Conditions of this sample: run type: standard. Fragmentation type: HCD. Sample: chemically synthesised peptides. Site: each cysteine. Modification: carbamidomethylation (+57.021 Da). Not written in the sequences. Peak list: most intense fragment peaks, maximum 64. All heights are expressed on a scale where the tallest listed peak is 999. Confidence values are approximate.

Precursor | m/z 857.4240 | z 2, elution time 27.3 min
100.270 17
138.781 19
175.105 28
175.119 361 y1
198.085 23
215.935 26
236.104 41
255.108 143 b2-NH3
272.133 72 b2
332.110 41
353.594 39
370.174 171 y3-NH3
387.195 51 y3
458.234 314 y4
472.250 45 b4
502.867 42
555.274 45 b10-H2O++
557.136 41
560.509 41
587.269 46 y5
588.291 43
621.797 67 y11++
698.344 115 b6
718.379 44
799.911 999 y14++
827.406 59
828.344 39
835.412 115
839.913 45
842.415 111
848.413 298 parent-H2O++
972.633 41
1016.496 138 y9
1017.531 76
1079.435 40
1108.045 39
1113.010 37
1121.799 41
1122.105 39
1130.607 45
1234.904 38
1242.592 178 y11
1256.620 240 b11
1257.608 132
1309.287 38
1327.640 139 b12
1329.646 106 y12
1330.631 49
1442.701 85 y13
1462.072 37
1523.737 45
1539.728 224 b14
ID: DRLSPESQLTEAPDR
Assignment confidence: confident
Not ruled out: n/a
Modified residues: none
Calculated mass: 1712.8329 Da
Mass error: +0.3 ppm
Matched intensity: 72%
Cleavages seen: 9 of 14
Order not shown by the fragments: P5-E6, S7-T10, P13-D14